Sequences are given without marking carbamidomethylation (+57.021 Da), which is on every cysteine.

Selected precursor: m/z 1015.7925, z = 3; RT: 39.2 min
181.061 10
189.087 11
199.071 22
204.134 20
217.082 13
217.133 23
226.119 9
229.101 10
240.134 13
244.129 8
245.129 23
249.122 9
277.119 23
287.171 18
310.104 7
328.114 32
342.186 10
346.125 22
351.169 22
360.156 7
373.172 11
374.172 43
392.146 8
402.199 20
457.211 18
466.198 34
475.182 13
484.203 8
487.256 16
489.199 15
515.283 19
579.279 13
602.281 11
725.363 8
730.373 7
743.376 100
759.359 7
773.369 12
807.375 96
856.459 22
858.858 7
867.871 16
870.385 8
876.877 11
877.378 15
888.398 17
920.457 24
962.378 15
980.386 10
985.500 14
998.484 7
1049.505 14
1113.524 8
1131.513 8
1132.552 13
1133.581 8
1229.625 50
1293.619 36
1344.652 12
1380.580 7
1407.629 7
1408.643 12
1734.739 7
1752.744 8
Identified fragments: 204.134 y2; 351.169 y3; 466.198 y4; 579.279 y5; 807.375 y7; 920.457 y8; 1049.505 y9; 1293.619 y11; 1408.643 y12; 217.082 b2; 346.125 b3; 980.386 b8; 1380.580 b12; 1752.744 b15; 876.877 b15 2+; 287.171 y3-CH4SO; 402.199 y4-CH4SO; 515.283 y5-CH4SO; 743.376 y7-CH4SO; 856.459 y8-CH4SO; 985.500 y9-CH4SO; 1229.625 y11-CH4SO; 1344.652 y12-CH4SO; 199.071 b2-H2O; 328.114 b3-H2O; 475.182 b4-H2O; 962.378 b8-H2O; 1734.739 b15-H2O; 867.871 b15-H2O 2+; 189.087 a2; 217.133 internal PF-CO; 229.101 internal PM; 244.129 internal DK; 245.129 internal PF; 249.122 internal EF-CO; 277.119 internal EF; 342.186 internal LPM; 360.156 internal DPF; 373.172 internal EDK; 374.172 internal PFE; 392.146 internal FED; 457.211 internal PMID; 487.256 internal PFEL; 489.199 internal DPFE; 877.378 b15 2+ 13C
Potential peptides:
  ESEFEDKN(+0.98)GTLEEKDPFELPMIDM(+15.99)GK	0.95
Modified residues: deamidation on N8 and oxidation on M24
Elemental formula: C131H201N29O50S2
Precursor error: +1.3 ppm
Share of listed intensity explained: 84%
Bond coverage: 13 of 25
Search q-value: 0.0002
Protein: Uncharacterized protein (Fjoh_2068, A5FI74)
Neutral mass: 3044.356 Da
Order taken from the database: E1-S2, F4-N8, G9-E12, E13-K14, P16-F17, P20-M21, G25-K26

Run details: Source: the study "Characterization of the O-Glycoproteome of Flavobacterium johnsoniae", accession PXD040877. The specimen is from Flavobacterium johnsoniae UW101. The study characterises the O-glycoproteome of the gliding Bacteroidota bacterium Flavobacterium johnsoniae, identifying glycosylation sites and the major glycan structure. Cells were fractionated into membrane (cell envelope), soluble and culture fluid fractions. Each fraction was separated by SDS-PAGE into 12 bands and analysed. Experimental condition: strain: UW101; extract: SDS-PAGE gel bands, trypsin digest. Proteins were subjected to digestion with trypsin. Acquired on Orbitrap Fusion Lumos.